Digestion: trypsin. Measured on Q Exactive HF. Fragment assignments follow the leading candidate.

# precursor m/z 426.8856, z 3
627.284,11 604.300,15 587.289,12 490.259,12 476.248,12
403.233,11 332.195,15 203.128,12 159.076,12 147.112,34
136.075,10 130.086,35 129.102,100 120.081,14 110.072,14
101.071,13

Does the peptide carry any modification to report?
No.

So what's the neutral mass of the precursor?
By the relation M = (m/z − 1.00728) × 3, M is 1277.635 Da.

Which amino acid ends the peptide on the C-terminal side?
K, lysine.

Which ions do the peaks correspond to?
101.071 -> imm. Q; 120.081 -> imm. F; 129.102 -> y1-H2O; 130.086 -> y1-NH3; 147.112 -> y1; 159.076 -> int. SA; 332.195 -> y3; 403.233 -> y4; 476.248 -> b4; 490.259 -> y5; 587.289 -> y6-NH3; 604.300 -> y6

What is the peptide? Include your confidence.
AKEFAQNSAGQK (near certain)

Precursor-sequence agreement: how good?
The calculated value is m/z 426.8861, and the resulting error is -1.1 ppm.

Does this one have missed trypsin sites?
The number of missed sites is 1: after K2.

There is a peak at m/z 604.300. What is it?
What appears at m/z 604.300 is y6, namely the last 6 residues (NSAGQK), charge 1+.